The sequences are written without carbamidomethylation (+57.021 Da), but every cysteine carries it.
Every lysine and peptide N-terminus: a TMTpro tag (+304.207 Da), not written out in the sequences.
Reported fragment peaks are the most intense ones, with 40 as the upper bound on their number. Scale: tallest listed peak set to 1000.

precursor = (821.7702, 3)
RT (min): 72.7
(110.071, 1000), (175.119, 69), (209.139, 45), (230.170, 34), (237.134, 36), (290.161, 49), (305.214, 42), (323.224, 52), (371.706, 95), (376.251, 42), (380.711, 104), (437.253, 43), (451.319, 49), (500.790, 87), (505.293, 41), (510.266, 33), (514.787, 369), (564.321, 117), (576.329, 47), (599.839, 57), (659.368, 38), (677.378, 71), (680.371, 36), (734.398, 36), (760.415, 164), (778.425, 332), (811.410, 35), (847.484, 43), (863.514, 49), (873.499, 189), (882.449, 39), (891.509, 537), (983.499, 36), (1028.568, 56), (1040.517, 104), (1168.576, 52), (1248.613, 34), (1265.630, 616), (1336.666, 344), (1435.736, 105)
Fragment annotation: 110.07 imm. H, 1265.63 y12, 891.51 b6, 514.79 b7++, 1336.67 y13, 778.43 b5, 873.50 b6-H2O, 760.42 b5-H2O, 564.32 b8++, 1435.74 y14, 1040.52 y10, 677.38 b4, 175.12 y1, 599.84 b9++, 1028.57 b7, 1168.58 y11, 863.51 a6, 576.33 b3, 209.14 internal HV-CO, 305.21 intact tag, 376.25 b1, 505.29 b2, 882.45 y8, 659.37 b4-H2O, 680.37 y6, 237.13 internal HV, 983.50 y9, 811.41 y7, 1248.61 y12-NH3, 510.27 y4
Best hit: AEATTLHVAPQGTAMAVSTFR (prob. 99%)
Mods: only the fixed ones; Calculated mass: 2462.2912 Da; Backbone bonds with an ion: 17 of 20; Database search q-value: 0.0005; Taxon: Homo sapiens; Measured neutral mass: 2462.289 Da; Residues the ladder does not order: A16-V17, S18-F20

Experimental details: This sample is of Homo sapiens origin. The digesting enzyme was trypsin. Measured on Orbitrap Exploris 480 (HCD).